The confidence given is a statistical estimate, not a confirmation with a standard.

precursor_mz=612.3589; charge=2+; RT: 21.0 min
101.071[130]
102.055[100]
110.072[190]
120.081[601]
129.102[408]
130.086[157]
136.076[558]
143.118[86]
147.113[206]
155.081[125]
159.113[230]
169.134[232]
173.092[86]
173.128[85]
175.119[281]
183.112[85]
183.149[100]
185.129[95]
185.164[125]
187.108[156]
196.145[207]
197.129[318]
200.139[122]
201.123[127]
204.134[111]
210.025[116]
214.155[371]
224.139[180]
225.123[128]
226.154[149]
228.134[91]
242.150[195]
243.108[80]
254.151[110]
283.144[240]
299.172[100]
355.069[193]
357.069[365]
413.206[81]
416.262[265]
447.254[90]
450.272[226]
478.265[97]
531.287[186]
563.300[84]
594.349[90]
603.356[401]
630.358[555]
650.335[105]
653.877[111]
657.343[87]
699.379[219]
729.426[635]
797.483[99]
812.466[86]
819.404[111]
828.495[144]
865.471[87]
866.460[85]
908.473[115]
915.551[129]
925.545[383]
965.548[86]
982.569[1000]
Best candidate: QLGPVVVDLQR 99%
Modified residues: none; Formula: C54H94N16O16; Monoisotopic mass: 1222.7034 Da; Precursor mass error: -0.1 ppm; Intensity explained: 46%; Bonds covered: 8 of 10; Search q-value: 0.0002; Protein: Methyl-accepting chemotaxis protein (VC_A0906, Q9KL42); Position in protein: 554-564; Species: Vibrio cholerae
Peak annotations: a1 101.071 | internal-GP 155.081 | internal-PV-CO 169.134 | y1 175.119 | internal-PV 197.129 | a2 214.155 | b2-H2O 224.139 | b2-NH3 225.123 | b2 242.150 | internal-GPV 254.151 | b3 299.172 | y3 416.262 | b5-NH3 478.265 | y4 531.287 | p-H2O²⁺ 603.356 | y5 630.358 | y6 729.426 | y7 828.495 | y8 925.545 | y9-NH3 965.548 | y9 982.569

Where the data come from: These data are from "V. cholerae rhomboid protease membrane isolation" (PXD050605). Species sampled: Vibrio cholerae O1 biovar El Tor str. N16961. Membrane fractions of Vibrio cholerae wild type, a glpG deletion mutant and an rssP insertion mutant were compared by label-free proteomics. The aim was to find proteins that need the rhomboid proteases GlpG or RssP for membrane localization. The sample: strain: N16961; material: membrane fraction; fraction: gel band 10. Proteins were cut into peptides with trypsin. These spectra were measured on Orbitrap Fusion Lumos.